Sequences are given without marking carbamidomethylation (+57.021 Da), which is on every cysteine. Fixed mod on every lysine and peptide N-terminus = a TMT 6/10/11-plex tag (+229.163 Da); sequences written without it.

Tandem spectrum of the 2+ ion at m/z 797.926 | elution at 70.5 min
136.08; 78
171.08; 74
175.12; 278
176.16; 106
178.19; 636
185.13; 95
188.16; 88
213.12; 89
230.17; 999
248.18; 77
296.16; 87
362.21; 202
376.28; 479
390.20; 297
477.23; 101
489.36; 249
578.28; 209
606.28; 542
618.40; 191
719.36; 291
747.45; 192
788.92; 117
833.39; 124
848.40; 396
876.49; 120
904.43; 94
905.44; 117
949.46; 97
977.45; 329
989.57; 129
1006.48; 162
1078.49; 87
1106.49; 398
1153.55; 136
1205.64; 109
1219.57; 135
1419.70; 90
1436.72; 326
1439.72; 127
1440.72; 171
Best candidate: CSELEEELK
Conf.: secure
Theoretical neutral mass: 1593.8326 Da
Protein match: Tropomyosin alpha-3 chain (TPM3, P06753)
Protein positions: 191-199
Protein's organism: Homo sapiens
Peak identities:
136.08; 78 none
171.08; 74 none
175.12; 278 none
176.16; 106 none
178.19; 636 none
185.13; 95 none
188.16; 88 none
213.12; 89 none
230.17; 999 cleaved tag
248.18; 77 none
296.16; 87 none
362.21; 202 a1
376.28; 479 y1
390.20; 297 b1
477.23; 101 b2
489.36; 249 y2
578.28; 209 a3
606.28; 542 b3
618.40; 191 y3
719.36; 291 b4
747.45; 192 y4
788.92; 117 p-18^2+
833.39; 124 none
848.40; 396 b5
876.49; 120 y5
904.43; 94 none
905.44; 117 none
949.46; 97 a6
977.45; 329 b6
989.57; 129 y6
1006.48; 162 none
1078.49; 87 a7
1106.49; 398 b7
1153.55; 136 none
1205.64; 109 y8
1219.57; 135 b8
1419.70; 90 none
1436.72; 326 none
1439.72; 127 none
1440.72; 171 none

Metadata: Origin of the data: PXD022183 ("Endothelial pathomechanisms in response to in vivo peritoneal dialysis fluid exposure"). Sample species: Homo sapiens. Proteins were proteolysed with trypsin. The mass spectrometer used was Q Exactive, with HCD as the fragmentation method.